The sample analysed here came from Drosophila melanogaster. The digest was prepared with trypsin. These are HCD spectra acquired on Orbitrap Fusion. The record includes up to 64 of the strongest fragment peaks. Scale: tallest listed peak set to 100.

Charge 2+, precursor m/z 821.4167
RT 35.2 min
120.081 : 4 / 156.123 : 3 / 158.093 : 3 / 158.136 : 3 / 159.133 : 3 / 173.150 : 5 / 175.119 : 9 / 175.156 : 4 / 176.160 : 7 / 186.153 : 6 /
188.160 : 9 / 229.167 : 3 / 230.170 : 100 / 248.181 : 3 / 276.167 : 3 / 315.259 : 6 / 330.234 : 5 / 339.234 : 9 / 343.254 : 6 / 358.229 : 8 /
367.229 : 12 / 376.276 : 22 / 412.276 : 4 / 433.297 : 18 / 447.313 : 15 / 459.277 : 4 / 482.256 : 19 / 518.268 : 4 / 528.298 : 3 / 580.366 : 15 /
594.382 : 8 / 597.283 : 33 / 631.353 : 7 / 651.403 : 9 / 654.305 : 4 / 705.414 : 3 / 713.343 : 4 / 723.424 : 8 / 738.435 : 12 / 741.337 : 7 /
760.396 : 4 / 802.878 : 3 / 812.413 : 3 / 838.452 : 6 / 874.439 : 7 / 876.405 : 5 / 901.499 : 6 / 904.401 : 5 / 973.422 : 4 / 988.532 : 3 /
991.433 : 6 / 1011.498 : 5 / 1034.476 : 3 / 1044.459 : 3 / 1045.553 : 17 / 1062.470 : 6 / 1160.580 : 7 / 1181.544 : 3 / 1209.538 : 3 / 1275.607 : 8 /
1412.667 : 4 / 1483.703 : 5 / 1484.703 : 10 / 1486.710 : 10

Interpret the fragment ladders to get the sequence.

The precursor is at m/z 821.4167, its charge is 2+, and its neutral mass is 1640.819 Da.

Beginning at water plus a proton (19.018), read the y ions from the C-terminus:
y1 376.276: +357.258 = K(+229.16)
y2 433.297: +57.021 = G
y3 580.366: +147.069 = F
y4 651.403: +71.037 = A
y5 738.435: +87.032 = S
y6 901.499: +163.064 = Y
y7 988.532: +87.033 = S
y8 1045.553: +57.021 = G
y9 1160.580: +115.027 = D
y10 1275.607: +115.027 = D
Interval from the last y ion to the full peptide (MH+): 366.22 = H with the terminal +229.16

b-ion ladder, read starting at the N-terminus, from a single proton (1.007):
b1 367.229: +366.222 = H with the terminal +229.16
b2 482.256: +115.027 = D
b3 597.283: +115.027 = D
b4 654.305: +57.022 = G
b5 741.337: +87.032 = S
b6 904.401: +163.064 = Y
b7 991.433: +87.032 = S
b8 1062.470: +71.037 = A
b9 1209.538: +147.068 = F
From the last b ion to the whole peptide (MH+ - H2O): 414.28 = a gap, perhaps G + K(+229.16)

[+229.1629]-HDDGSYSAFGK[+229.1629] is the matched peptide, and its calculated mass is 1640.820 Da.

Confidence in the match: confident
Fragment annotation: imm. F 120.081; whole tag 230.170; a1 339.234; b1 367.229; y1 376.276; y2 433.297; b2 482.256; y3 580.366; b3 597.283; y4 651.403; b4 654.305; a5 713.343; y5 738.435; b5 741.337; p-H2O(2+) 812.413; a6 876.405; y6 901.499; b6 904.401; b7-H2O 973.422; y7 988.532; b7 991.433; a8 1034.476; b8-H2O 1044.459; y8 1045.553; b8 1062.470; y9 1160.580; a9 1181.544; b9 1209.538; y10 1275.607